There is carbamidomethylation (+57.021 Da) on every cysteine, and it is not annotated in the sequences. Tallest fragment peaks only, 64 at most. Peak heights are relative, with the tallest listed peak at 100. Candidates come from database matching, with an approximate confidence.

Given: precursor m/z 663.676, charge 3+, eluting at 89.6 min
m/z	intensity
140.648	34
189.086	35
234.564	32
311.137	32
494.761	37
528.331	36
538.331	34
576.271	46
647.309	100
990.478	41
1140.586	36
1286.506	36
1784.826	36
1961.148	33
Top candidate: DTELLNTVIETIANTEGR [0.60] or another sequence or form [0.40]
Annotation:
ion	m/z
a2	189.086
y5	576.271
y6	647.309
y9	990.478

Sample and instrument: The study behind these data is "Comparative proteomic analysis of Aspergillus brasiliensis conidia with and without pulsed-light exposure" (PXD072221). The biological material was derived from Aspergillus brasiliensis CBS 101740. Experimental condition: strain: CBS 101740; material: conidia; treatment: pulsed light; dose: 1.24 J/cm2. The peptides come from proteins digested with trypsin. Instrument: Q Exactive HF.